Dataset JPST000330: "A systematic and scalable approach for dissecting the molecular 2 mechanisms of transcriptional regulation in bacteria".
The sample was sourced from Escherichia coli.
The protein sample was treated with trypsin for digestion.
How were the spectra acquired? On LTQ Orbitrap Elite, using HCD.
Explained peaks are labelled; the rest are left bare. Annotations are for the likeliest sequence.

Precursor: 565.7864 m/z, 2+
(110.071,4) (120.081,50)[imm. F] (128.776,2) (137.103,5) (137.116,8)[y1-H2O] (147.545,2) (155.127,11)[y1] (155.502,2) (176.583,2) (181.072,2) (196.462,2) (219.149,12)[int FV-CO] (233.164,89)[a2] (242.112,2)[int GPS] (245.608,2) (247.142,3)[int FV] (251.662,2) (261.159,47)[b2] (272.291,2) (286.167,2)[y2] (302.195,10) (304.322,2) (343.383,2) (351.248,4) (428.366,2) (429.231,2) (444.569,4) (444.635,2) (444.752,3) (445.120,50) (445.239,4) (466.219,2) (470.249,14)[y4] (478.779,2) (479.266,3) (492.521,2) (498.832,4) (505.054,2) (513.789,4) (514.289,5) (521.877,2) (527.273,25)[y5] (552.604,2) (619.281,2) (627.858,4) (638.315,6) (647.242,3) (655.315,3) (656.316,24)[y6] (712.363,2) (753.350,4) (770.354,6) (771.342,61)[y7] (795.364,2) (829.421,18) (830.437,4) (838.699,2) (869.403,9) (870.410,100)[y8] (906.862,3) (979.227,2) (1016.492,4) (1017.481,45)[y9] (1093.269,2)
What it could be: {"IFVDEGPSMK[+8.0142]": "99%"}
Molecular formula: C44[13C]6H79N9[15N]2O16S
Precursor mass error: +1.2 ppm
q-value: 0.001
From protein: Large ribosomal subunit protein uL22 (rplV, P61177)
Location: 74-83
Species: Escherichia coli
Precursor neutral mass: 1129.558 Da
Order taken from the database: P7-S8